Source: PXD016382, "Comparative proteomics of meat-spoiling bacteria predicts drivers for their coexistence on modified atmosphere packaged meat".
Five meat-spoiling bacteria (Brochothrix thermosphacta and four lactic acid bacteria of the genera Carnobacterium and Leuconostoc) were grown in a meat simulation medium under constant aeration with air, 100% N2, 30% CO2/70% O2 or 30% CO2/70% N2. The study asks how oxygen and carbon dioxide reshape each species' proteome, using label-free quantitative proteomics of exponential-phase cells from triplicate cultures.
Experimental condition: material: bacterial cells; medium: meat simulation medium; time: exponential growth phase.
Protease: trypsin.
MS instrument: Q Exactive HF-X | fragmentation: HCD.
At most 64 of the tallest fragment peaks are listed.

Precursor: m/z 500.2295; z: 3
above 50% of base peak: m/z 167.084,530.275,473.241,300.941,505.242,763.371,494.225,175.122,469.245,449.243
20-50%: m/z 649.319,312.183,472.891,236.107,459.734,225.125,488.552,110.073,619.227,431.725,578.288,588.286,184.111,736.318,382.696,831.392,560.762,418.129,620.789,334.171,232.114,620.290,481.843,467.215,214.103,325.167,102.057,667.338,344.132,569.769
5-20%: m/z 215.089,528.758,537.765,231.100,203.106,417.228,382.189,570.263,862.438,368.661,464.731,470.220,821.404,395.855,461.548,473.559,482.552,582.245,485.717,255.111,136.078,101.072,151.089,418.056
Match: QMTEM(ox)VNAEHHR, 99%
Modifications: oxidation on M5
Chemical formula: C59H95N21O21S2
Theoretical neutral mass: 1497.6453 Da
Precursor error: +14.3 ppm
Share of listed intensity explained: 46%
Bonds covered: 10 of 11
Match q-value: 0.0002
Source protein: DAK2 domain-containing protein (RAK27_17205, A0AAW9K3M9)
Protein positions: 219-230
Residues the ladder does not order: Q1-M2
Identified fragments: 473.241 (y_8-CH4SO(2+)) | 505.242 (y_8(2+)) | 763.371 (y_6) | 494.225 (prec-H2O(3+)) | 175.122 (y_1) | 449.243 (y_3) | 312.183 (y_2) | 225.125 (y_3(2+)) | 110.073 (immonium H) | 619.227 (b_5-H2O) | 431.725 (y_7(2+)) | 578.288 (y_4) | 588.286 (y_10-CH4SO(2+)) | 736.318 (b_6) | 560.762 (y_9-H2O(2+)) | 620.789 (y_10(2+) iso1) | 232.114 (a_2) | 620.290 (y_10(2+)) | 325.167 (y_5(2+)) | 102.057 (immonium E) | 344.132 (b_3-NH3) | 569.769 (y_9(2+)) | 537.765 (y_9-CH4SO(2+)) | 382.189 (y_6(2+)) | 862.438 (y_7) | 101.072 (a_1)